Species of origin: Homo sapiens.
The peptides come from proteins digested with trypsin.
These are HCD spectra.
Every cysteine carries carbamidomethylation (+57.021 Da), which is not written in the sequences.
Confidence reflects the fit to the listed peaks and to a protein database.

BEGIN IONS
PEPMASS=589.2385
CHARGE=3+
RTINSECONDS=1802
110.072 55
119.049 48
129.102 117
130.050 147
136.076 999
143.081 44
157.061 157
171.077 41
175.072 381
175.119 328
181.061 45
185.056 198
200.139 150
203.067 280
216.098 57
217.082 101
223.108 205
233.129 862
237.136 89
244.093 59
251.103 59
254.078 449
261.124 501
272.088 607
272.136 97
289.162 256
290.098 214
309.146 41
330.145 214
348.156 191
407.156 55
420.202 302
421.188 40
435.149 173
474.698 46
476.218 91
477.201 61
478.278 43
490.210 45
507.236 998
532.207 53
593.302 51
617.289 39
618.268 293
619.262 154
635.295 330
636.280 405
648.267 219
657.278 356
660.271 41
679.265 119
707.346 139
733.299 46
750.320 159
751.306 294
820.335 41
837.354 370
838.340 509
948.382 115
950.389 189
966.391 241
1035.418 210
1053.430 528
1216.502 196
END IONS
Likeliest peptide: DSSYPYSQ[Deamidated]SDQSMNR
Estimated probability: 0.75
Alternative assignments: DSSYPYSQSDQ[Deamidated]SMNR [0.25]
These differ only in where the modification sits.
Protein: BAG family molecular chaperone regulator 4 (BAG4, O95429)
Position in protein: 297-311
Precursor neutral mass: 1764.694 Da
Assigned peaks (top candidate):
- 175.119: y1
- 289.162: y2
- 420.202: y3
- 507.236: y4
- 635.295: y5
- 750.320: y6
- 837.354: y7
- 966.391: y8
- 1053.430: y9
- 1216.502: y10
- 657.278: y11(2+)
- 203.067: b2
- 290.098: b3
- 272.136: y2-17
- 490.210: y4-17
- 617.289: y5-18
- 618.268: y5-17
- 309.146: y5-18(2+)
- 733.299: y6-17
- 820.335: y7-17
- 948.382: y8-18
- 474.698: y8-18(2+)
- 1035.418: y9-18
- 648.267: y11-18(2+)
- 185.056: b2-18
- 272.088: b3-18
- 435.149: b4-18
- 532.207: b5-18
- 175.072: a2
- 216.098: int. QS
- 217.082: int. SQ[Deamidated]
- 223.108: int. SY-28
- 233.129: int. YP-28
- 244.093: int. DQ
- 251.103: int. SY
- 261.124: int. YP
- 330.145: int. SYP-18
- 348.156: int. SYP
- 477.201: int. PYSQ[Deamidated]
- 136.076: immonium Y